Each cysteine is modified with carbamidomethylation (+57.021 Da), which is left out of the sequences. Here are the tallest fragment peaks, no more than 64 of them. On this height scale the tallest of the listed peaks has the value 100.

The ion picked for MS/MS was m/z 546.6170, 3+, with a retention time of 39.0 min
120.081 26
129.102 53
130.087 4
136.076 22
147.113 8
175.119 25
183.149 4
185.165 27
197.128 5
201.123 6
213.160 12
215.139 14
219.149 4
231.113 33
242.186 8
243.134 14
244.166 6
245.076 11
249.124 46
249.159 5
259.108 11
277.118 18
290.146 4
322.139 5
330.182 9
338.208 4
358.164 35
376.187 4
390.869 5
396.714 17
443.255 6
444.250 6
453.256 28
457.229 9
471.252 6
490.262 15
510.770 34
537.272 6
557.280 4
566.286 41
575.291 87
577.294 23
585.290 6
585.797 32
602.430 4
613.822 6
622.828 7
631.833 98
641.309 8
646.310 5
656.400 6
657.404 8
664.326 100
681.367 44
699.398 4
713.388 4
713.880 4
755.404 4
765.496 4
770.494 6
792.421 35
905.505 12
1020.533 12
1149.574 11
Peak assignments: y1 +R at 175.12, y2 +D at 290.15, y4 +SL at 490.26, y5 +S at 577.29, y6 +S at 664.33, y7 +K at 792.42, y7^2+ at 396.71, y8 +L at 905.51, y8^2+ at 453.26, y9 +D at 1020.53, y9^2+ at 510.77, y10 +E at 1149.57, y10^2+ at 575.29, y11^2+ +I at 631.83, y12^2+ +V at 681.37, b2 +EF at 277.12, b3 +V at 376.19, y6-H2O at 646.31, y8-H2O^2+ at 444.25, y11-H2O^2+ at 622.83, b2-H2O at 259.11, b10-NH3^2+ at 566.29, a2 at 249.12, int(VI-CO) at 185.17, int(SL) at 201.12, int(VI) at 213.16, int(IE-CO) at 215.14, int(LK) at 242.19, int(IE) at 243.13, int(ED) at 245.08, int(IED) at 358.16, int(VIED) at 457.23, F immonium at 120.08
Rank 1: EFVIEDLKSSSLDR
Conf.: confident
Formula: C71H116N18O26; Error: -1.0 ppm; Matched intensity: 75%; Bond coverage: 11 of 13; Measured neutral mass: 1636.829 Da; Residues whose order the peaks leave open: E1-F2, S11-L12

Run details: The sample: run type: standard. The spectra were recorded with HCD fragmentation. Source: synthetic peptides.